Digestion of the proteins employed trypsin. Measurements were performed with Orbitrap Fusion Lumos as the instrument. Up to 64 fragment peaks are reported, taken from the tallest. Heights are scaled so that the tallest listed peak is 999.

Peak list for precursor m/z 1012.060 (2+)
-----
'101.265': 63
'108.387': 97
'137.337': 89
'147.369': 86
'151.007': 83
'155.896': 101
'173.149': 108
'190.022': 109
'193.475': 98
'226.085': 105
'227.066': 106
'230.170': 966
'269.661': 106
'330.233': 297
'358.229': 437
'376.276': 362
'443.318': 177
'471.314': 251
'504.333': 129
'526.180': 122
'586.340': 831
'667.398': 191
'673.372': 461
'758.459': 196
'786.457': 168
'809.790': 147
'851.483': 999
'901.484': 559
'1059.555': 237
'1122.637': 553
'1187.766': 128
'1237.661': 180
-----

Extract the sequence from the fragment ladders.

The uncharged mass of the precursor at m/z 1012.060 (2+) is 2022.105 Da.

y ladder (C-terminus first), start = water + proton (19.018):
y1 376.276: +357.258 = K(+229.16)
y2 504.333: +128.057 = Q
y3 667.398: +163.065 = Y
y5 851.483: +184.085 = a gap (could be P + S, in either order)
y? 1122.637: +271.154 = a stretch that the mass alone does not identify
y? 1237.661: +115.024 = a mass that would fit D
From the final y ion to the whole peptide (MH+): 785.45 = a stretch that the mass alone does not identify

b series from the N-terminal end, starting value H+ (1.007):
b1 358.229: +357.222 = Q with the terminal +229.16
b2 471.314: +113.085 = L/I
b3 586.340: +115.026 = D
b4 673.372: +87.032 = S
b5 786.457: +113.085 = L/I
b6 901.484: +115.027 = a mass that would fit D
b8 1059.555: +158.071 = a gap (could be A + S, or G + T, in either order)

From b 1059.555, y 851.483 and the neutral mass: 113.08 = L/I

So far the sequence reads [TMT6plex]-QLDSL(115.027 Da)(158.071 Da)L(184.085 Da)YQK[TMT6plex], with masses in place of the unread parts. Leu and Ile weigh the same, so both are written L.

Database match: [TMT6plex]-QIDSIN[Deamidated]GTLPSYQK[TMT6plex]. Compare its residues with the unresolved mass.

Gap 115.027 -> N[Deamidated] (115.027)
Gap 158.071 -> GT (158.069)
Gap 184.085 -> PS (184.085)
Whole peptide: calculated 2022.104 Da, measured 2022.105.

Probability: 99%
Peak annotations:
| m/z | ion |
|---|---|
| 851.483 | y5 |
| 230.170 | cleaved tag |
| 586.340 | b3 |
| 901.484 | b6 |
| 1122.637 | y8 |
| 673.372 | b4 |
| 358.229 | b1 |
| 376.276 | y1 |
| 330.233 | a1 |
| 471.314 | b2 |
| 1059.555 | b8 |
| 758.459 | a5 |
| 667.398 | y3 |
| 1237.661 | y9 |
| 443.318 | a2 |
| 786.457 | b5 |
| 504.333 | y2 |